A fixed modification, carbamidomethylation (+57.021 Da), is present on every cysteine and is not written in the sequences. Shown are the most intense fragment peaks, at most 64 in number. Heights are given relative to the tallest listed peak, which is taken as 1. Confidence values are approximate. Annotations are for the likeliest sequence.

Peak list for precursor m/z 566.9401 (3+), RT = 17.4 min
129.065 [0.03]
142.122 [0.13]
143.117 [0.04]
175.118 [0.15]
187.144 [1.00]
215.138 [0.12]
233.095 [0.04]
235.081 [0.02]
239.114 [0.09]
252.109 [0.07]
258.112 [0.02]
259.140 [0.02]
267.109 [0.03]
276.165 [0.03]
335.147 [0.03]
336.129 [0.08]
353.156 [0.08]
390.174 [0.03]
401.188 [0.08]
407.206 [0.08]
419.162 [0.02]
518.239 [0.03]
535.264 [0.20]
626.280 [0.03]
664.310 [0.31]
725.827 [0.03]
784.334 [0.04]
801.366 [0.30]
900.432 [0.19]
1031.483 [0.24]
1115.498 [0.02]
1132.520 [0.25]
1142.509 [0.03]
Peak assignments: 175.12: y1 +R | 276.17: y2 +T | 407.21: y3 +M | 535.26: y4 +Q | 664.31: y5 +E | 801.37: y6 +H | 401.19: y6^2 | 900.43: y7 +V | 1132.52: y9 +TM | 215.14: b2 +TI | 259.14: y2-NH3 | 518.24: y4-NH3 | 784.33: y6-NH3 | 1115.50: y9-NH3 | 187.14: a2 | 233.10: int(TM) | 239.11: int(HT) | 252.11: int(NH) | 267.11: int(HE) | 335.15: int(TNH-H2O) | 353.16: int(TNH)
ID: TITNHTMVHEQMTR, probability 99%
Mods: none
Formula: C69H115N23O23S2
Theoretical neutral mass: 1697.7978 Da
Error: +0.4 ppm
Backbone bonds with an ion: 9 of 13
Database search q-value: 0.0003
Neutral mass: 1697.798 Da
Residues the ladder does not order: T1-I2, T3-H5, T6-M7

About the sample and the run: The origin of the sample is Hyphomicrobium sp. MC8b. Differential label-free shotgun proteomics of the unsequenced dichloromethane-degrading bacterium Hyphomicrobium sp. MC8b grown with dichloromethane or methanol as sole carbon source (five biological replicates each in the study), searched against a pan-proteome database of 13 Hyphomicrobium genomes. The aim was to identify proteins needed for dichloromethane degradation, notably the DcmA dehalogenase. The sample: strain: MC8b; material: cells; medium: mineral minimal medium; time: exponential phase; genome: PRJEB40967. Digested with trypsin. Data were collected on Q Exactive HF.